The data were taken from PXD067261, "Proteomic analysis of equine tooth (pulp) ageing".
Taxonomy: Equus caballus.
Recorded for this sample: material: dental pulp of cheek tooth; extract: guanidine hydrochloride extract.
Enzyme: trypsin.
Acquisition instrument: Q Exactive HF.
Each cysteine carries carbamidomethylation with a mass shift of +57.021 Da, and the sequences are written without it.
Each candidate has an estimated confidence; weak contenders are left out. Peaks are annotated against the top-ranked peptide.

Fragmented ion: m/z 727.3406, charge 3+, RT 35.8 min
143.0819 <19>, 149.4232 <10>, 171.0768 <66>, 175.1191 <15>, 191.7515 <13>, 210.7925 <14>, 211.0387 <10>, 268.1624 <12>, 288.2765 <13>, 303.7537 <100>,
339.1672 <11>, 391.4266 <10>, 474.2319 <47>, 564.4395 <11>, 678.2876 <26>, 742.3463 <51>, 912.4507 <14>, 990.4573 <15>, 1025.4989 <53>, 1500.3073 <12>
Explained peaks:
| m/z | ion |
|---|---|
| 175.1191 | y1 +R |
| 474.2319 | y4 +P[+15.9949]GE |
| 678.2876 | y6 +GM[+15.9949] |
| 990.4573 | b13 |
| 742.3463 | y7-CH4SO |
| 912.4507 | y9-CH4SO |
| 1025.4989 | y10-CH4SO |
Likeliest peptide: GPAGAP[+15.9949]GPP[+15.9949]GAAGTP[+15.9949]GLQGM[+15.9949]P[+15.9949]GER (speculative); GP[+15.9949]AGAP[+15.9949]GPPGAAGTP[+15.9949]GLQGM[+15.9949]P[+15.9949]GER (speculative); GP[+15.9949]AGAPGPP[+15.9949]GAAGTP[+15.9949]GLQGM[+15.9949]P[+15.9949]GER (speculative)
Positional isomers that this scan does not fully resolve.
Precursor neutral mass: 2179.000 Da